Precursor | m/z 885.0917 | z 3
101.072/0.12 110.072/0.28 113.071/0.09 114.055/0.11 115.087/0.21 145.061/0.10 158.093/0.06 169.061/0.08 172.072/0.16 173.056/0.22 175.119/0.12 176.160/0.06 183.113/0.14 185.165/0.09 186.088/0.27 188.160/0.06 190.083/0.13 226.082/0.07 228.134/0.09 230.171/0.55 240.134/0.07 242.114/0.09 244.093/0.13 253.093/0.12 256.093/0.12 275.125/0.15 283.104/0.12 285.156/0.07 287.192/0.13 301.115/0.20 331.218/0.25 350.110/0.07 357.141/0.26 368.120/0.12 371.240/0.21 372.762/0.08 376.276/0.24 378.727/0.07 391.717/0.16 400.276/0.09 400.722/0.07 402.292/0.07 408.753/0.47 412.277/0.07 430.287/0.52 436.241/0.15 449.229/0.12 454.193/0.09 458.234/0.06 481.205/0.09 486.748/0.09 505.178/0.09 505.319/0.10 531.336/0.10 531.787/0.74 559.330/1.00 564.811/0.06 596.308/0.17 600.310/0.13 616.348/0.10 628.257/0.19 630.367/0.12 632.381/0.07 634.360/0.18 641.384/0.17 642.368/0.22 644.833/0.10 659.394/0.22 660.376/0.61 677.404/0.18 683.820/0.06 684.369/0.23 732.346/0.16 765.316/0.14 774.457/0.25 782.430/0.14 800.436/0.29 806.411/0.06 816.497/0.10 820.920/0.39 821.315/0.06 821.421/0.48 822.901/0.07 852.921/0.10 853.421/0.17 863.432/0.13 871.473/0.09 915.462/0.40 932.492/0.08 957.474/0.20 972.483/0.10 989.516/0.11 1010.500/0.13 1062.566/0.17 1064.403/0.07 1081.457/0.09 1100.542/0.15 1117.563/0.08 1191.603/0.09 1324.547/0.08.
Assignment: [TMT6plex]-TVETR[Deamidated]DGQVINETSQHHDDLE - 0.90
Molecular formula: C106[13C]4H174N31[15N]O44
Theoretical neutral mass: 2652.2466 Da
Backbone bonds with an ion: 11 of 20
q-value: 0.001
Source protein: Vimentin (Vim, P20152)
Stretches of unproven order: R5-D6, V9-I10, N11-E12, T13-Q15, H17-E21
Explained peaks: 101.072 [Imm-Q] | 110.072 [Imm-H] | 230.171 [tag ion] | 285.156 [internal-GQV] | 301.115 [internal-DGQ] | 331.218 [b1] | 368.120 [internal-HDD] | 400.722 [b5-NH3^2+] | 402.292 [a2] | 412.277 [b2-H2O] | 430.287 [b2] | 458.234 [b6-NH3^2+] | 481.205 [internal-HDDL] | 486.748 [b7-NH3^2+] | 505.178 [internal-HHDD] | 531.336 [a3] | 559.330 [b3] | 600.310 [b9-NH3^2+] | 628.257 [y5] | 632.381 [a4] | 642.368 [b4-H2O] | 660.376 [b4] | 765.316 [y6] | 800.436 [b5-NH3] | 915.462 [b6-NH3] | 932.492 [b6] | 972.483 [b7-NH3] | 989.516 [b7] | 1081.457 [y9] | 1100.542 [b8-NH3] | 1117.563 [b8] | 1324.547 [y11]

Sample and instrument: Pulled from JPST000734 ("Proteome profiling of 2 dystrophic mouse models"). The material is from Mus musculus. Sample details: strain: C57BL/6 background; material: tibialis anterior muscle; health: mixed: healthy and Duchenne muscular dystrophy models; multiplexed genotypes: wild type, mdx, mdx52 (3 mice each); fraction: IEF fraction 14. The protease here was trypsin. Mass spectrometer: Q Exactive. Fragmentation method: HCD.